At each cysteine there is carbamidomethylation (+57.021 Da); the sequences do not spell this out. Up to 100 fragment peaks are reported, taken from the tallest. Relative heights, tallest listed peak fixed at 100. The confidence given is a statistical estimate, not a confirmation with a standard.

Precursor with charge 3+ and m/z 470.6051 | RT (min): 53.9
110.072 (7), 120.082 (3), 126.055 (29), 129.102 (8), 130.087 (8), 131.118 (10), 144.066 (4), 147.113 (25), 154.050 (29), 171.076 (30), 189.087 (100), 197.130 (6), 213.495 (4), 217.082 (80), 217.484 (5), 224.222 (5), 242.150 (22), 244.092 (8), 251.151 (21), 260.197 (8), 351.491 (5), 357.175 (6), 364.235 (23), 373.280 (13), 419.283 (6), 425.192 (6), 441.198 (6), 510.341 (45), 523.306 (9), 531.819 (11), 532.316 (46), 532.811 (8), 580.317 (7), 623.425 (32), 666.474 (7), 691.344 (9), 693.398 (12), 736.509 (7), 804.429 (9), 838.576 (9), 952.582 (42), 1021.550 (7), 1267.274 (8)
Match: SQ[+0.9840]LQDTLIHLIK (99%)
Calculated mass: 1408.7926 Da | Error: +0.6 ppm | Bonds covered: 9 of 11 | Organism: Homo sapiens | Observed mass: 1408.793 Da
Assigned peaks: imm(H) (110.072), y1-H2O (129.102), y1-NH3 (130.087), y1 (147.113), a2 (189.087), b2 (217.082), LQ internal (242.150), QD internal (244.092), IH internal (251.151), y2 (260.197), LQD internal (357.175), LIH internal (364.235), y3 (373.280), y7++ (419.283), b4-NH3 (441.198), y4 (510.341), y9-H2O++ (531.819), y9-NH3++ (532.316), y5 (623.425), y6 (736.509), y8 (952.582)

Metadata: The sample material stems from Homo sapiens. Protease for the digest: trypsin. For these spectra the fragmentation method was HCD.